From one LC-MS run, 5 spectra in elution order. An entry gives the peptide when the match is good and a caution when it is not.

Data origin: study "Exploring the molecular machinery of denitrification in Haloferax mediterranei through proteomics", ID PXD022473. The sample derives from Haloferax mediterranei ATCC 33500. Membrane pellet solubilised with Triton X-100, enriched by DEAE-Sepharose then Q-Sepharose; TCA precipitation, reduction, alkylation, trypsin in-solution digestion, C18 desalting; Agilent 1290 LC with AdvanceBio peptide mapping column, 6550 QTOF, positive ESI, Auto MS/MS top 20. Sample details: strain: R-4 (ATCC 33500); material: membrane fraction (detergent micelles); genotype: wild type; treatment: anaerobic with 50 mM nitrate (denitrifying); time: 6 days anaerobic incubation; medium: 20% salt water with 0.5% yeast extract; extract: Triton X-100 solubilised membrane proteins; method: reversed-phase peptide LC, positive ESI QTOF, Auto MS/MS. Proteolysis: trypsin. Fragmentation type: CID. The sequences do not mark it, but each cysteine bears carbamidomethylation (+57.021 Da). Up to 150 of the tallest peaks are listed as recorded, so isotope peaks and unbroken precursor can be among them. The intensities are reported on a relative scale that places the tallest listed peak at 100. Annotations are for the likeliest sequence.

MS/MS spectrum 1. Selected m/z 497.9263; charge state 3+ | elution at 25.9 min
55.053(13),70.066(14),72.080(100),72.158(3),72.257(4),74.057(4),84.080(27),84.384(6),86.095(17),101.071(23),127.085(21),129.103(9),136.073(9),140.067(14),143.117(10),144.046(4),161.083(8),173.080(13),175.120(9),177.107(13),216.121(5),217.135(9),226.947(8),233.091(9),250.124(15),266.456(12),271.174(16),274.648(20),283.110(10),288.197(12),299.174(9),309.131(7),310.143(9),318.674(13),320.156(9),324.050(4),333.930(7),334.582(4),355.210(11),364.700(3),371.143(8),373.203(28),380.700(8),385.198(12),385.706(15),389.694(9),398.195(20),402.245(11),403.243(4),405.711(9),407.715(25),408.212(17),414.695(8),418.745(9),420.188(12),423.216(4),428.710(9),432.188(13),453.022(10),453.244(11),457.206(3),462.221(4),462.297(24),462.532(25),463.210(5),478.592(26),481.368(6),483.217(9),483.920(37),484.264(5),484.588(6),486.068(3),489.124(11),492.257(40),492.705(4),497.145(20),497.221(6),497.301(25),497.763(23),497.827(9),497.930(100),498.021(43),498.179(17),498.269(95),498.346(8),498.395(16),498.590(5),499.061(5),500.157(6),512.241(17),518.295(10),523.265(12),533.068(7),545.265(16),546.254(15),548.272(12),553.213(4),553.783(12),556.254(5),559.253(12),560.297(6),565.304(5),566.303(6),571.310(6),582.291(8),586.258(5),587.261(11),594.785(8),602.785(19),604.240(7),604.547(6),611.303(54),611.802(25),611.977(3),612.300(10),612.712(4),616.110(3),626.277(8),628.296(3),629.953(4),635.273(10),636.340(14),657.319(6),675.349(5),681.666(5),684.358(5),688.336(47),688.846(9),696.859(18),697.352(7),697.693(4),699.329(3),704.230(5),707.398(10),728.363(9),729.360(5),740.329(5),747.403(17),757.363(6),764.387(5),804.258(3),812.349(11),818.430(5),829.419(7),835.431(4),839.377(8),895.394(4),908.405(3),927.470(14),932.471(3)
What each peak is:
72.080	V immonium
86.095	L/I immonium
101.071	Q immonium
127.085	b2-H2O++
136.073	Y immonium
175.120	y1
271.174	b2
274.648	y4-NH3++
288.197	y2
318.674	y5++
320.156	b5-H2O++
402.245	y3
428.710	b7++
492.257	parent-NH3+++
545.265	y9-NH3++
548.272	y4-NH3
553.783	y9++
565.304	y4
602.785	b10++
611.303	y10++
611.802	y10++ isotope
612.300	y10++ 2nd isotope
636.340	y5
657.319	b5
688.336	y11-NH3++
696.859	y11++
728.363	b6
729.360	b6 isotope
764.387	y6
818.430	y7-NH3
835.431	y7
927.470	b8
ID: VK(carb)DRDAQAYNIR
Probability correct: 0.80
Competing matches: (carb)-VKDRDAQAYNIR (confidence 0.05)
Too few site-determining ions to place the modification firmly.

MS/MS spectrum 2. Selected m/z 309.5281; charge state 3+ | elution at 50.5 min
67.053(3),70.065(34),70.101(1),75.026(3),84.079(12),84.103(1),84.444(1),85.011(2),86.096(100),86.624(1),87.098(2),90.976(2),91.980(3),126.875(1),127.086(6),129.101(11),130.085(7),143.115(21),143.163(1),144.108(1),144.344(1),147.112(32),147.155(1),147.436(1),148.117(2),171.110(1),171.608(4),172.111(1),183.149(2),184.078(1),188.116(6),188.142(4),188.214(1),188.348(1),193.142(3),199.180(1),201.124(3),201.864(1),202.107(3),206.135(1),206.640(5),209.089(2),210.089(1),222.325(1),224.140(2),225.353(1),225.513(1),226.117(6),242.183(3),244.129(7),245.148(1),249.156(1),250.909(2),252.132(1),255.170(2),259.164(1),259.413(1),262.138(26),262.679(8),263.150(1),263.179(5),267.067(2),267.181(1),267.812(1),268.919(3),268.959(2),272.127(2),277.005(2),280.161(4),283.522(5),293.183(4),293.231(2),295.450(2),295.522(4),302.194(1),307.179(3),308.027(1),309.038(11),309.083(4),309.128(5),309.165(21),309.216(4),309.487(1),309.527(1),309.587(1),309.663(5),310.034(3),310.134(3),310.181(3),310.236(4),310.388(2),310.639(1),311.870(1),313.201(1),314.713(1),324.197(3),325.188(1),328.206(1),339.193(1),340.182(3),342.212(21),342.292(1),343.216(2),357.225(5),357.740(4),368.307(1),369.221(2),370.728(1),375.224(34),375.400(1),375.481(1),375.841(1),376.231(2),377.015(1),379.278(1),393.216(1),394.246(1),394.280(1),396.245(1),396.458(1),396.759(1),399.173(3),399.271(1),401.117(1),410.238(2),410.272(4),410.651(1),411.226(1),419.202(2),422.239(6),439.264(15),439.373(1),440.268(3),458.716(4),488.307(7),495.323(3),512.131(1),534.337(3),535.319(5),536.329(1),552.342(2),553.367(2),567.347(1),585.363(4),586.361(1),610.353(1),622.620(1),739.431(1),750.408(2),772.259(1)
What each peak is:
70.065	P immonium
84.079	K-NH3 immonium
86.096	L/I immonium
87.098	L/I immonium isotope
129.101	y1-H2O
130.085	y1-NH3
147.112	y1
171.608	b3++
172.111	b3++ isotope
188.116	y3++
242.183	internal LK
244.129	y2-H2O
262.138	y2
293.183	y5++
309.527	parent+++
324.197	b3-H2O
325.188	b3-NH3
342.212	b3
343.216	b3 isotope
357.225	y6++
375.224	y3
422.239	b4-NH3
439.264	b4
440.268	b4 isotope
488.307	y4
534.337	b5-H2O
535.319	b5-NH3
552.342	b5
567.347	y5-H2O
585.363	y5
586.361	y5 isotope
ID: (carb)-GLKPLLDK
Probability correct: 0.45
Competing matches: GLK(carb)PLLDK (confidence 0.40)
Too few site-determining ions to place the modification firmly.

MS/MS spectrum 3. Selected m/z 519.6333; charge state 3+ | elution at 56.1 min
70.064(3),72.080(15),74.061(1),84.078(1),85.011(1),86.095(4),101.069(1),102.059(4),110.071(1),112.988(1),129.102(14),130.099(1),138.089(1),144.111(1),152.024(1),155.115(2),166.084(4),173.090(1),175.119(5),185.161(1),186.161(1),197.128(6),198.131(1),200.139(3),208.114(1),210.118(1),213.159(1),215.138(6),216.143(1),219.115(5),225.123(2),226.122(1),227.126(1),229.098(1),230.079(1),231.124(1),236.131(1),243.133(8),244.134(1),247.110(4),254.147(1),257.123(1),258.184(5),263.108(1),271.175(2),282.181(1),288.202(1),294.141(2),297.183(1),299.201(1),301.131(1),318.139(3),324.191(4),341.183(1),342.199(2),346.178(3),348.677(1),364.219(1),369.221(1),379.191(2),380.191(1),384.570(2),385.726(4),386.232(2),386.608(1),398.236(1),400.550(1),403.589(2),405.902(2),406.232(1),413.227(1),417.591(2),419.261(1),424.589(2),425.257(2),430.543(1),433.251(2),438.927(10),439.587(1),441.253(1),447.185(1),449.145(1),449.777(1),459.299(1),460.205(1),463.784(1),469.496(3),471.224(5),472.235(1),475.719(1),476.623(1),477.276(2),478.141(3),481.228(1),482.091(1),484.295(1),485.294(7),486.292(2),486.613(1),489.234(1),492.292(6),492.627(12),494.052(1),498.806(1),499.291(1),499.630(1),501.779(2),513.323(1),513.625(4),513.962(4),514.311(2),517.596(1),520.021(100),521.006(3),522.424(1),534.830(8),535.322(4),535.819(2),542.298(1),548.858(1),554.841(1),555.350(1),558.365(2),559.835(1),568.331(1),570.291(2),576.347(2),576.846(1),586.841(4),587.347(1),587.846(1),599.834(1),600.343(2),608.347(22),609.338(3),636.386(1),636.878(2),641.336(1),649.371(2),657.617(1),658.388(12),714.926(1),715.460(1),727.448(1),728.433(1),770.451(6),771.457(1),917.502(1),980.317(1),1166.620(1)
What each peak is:
70.064	P immonium
72.080	V immonium
86.095	L/I immonium
175.119	y1
215.138	a2
216.143	a2 isotope
225.123	b2-H2O
243.133	b2
244.134	b2 isotope
271.175	y2-NH3
288.202	y2
324.191	b3-H2O
341.183	internal KPD
342.199	b3
346.178	internal VM(ox)V
385.726	y6++
405.902	y10+++
406.232	y10+++ isotope
441.253	y7-NH3++
449.777	y7++
459.299	y3
471.224	b4-H2O
485.294	y8++
489.234	b4
513.625	parent-H2O+++
513.962	parent-H2O+++ isotope
534.830	y9++
558.365	y4
570.291	b5-H2O
576.347	y10-CH4SO++
576.846	y10-CH4SO++ isotope
599.834	y10-NH3++
608.347	y10++
641.336	b6-H2O
649.371	y11-NH3++
770.451	y6
771.457	y6 isotope
ID: ELVM(ox)VAKPDVK(carb)LR
Probability correct: 0.90

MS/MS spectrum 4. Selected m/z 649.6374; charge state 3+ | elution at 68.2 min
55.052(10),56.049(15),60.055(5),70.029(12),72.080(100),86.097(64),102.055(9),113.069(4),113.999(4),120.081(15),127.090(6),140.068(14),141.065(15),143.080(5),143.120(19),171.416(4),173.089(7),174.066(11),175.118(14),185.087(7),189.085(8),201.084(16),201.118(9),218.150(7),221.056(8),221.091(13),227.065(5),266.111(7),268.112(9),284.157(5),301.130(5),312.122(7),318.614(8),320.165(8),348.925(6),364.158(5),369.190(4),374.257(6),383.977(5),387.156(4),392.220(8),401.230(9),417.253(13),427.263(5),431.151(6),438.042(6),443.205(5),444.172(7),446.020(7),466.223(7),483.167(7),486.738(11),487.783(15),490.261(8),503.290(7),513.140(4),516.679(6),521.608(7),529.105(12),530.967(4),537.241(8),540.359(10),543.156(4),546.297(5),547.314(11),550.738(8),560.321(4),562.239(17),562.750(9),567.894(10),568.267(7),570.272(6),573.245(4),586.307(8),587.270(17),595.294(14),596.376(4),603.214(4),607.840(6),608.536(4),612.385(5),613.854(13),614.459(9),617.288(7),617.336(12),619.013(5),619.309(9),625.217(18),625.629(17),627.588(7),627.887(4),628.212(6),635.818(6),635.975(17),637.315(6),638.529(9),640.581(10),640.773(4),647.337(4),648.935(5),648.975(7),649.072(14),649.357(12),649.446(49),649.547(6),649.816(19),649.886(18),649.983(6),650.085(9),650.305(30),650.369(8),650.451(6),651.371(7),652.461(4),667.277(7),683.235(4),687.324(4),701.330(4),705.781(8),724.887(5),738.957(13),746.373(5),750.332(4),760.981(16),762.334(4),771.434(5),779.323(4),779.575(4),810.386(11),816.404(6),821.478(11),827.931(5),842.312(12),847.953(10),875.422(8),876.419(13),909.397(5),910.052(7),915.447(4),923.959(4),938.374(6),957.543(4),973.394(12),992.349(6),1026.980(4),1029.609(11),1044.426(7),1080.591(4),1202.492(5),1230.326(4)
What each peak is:
72.080	V immonium
86.097	L/I immonium
102.055	E immonium
173.089	b2
175.118	y1
417.253	y3
444.172	internal QEAD
546.297	y4
617.336	y5
746.373	y6
842.312	b8-H2O
875.422	y7
973.394	b9
ID: TAEQEADDIVEEAEAK(carb)R
Probability correct: 0.75

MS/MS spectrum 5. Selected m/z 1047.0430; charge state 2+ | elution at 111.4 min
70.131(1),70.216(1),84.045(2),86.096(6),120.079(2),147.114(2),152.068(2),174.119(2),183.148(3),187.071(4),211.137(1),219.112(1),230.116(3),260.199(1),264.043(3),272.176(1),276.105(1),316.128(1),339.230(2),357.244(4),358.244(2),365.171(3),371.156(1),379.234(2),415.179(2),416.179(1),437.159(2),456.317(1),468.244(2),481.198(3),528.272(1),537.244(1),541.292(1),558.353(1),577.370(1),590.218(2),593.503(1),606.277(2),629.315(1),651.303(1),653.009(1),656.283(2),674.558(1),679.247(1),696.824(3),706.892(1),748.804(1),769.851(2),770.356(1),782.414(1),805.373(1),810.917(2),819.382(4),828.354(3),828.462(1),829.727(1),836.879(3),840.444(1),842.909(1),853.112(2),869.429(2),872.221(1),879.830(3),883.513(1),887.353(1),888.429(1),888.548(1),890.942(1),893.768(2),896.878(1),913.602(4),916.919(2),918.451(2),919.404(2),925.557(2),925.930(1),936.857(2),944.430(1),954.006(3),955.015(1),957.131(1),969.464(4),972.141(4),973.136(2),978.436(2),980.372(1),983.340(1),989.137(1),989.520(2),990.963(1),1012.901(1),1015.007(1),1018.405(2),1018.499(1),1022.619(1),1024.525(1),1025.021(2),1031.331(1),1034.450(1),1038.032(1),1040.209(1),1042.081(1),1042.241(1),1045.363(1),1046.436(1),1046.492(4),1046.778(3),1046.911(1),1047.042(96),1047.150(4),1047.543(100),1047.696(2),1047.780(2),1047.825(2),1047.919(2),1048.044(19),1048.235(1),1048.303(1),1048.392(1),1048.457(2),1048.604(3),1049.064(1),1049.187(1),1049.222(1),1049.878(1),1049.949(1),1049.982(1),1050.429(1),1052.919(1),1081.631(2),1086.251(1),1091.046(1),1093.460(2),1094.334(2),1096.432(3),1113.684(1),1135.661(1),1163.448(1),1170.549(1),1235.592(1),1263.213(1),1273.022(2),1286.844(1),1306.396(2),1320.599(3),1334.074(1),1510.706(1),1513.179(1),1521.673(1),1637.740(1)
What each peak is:
84.045	E-H2O immonium
86.096	L/I immonium
120.079	F immonium
147.114	y1
187.071	b2
260.199	y2
357.244	y3
358.244	y3 isotope
415.179	b4
456.317	y4
528.272	b5
954.006	y17++
980.372	b9
989.520	y18++
1038.032	parent-H2O++
1047.042	parent++
1047.543	parent++ isotope
1093.460	b10
1113.684	y10
1320.599	b12
1521.673	b14-NH3
1637.740	b15
ID: DALDIEEGDLVQAFVVPIK plus a sodium ion in place of a proton (+21.982 Da), site not determined
Probability correct: 0.90